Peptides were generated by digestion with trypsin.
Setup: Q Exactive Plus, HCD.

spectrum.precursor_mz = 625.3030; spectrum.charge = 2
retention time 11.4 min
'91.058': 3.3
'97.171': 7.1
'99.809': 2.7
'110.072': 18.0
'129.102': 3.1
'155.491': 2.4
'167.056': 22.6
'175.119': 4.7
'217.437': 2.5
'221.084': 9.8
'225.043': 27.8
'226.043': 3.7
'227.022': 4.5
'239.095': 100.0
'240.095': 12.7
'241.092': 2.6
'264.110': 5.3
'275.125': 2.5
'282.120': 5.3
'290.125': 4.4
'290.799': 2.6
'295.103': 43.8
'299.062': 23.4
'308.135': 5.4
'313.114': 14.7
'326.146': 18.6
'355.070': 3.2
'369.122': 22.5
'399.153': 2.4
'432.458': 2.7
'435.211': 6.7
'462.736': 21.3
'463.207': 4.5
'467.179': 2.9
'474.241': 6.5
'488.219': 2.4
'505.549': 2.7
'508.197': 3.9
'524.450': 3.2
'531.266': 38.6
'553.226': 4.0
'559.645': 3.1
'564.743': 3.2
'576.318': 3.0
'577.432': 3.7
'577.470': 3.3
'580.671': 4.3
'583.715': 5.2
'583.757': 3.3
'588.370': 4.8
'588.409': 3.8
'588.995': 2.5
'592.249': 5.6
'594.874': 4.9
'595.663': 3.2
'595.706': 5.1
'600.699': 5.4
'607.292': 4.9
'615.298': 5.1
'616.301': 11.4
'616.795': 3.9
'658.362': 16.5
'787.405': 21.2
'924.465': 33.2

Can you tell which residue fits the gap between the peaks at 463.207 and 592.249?
Gap 129.042: glutamate (E), residue mass 129.043.

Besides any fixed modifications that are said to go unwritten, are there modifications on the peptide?
No, nothing to report.

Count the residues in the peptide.
The peptide has 11 residues.

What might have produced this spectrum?
STHHEALANNR
Conf.: 99%
Also possible: none

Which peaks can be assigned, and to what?
110.072 = imm. H, 175.119 = y1, 308.135 = b3-H2O, 326.146 = b3, 435.211 = a4, 462.736 = y8 2+, 463.207 = b4, 474.241 = y4, 531.266 = y9 2+, 592.249 = b5, 616.301 = p-H2O 2+, 616.795 = p-NH3 2+, 658.362 = y6, 787.405 = y7, 924.465 = y8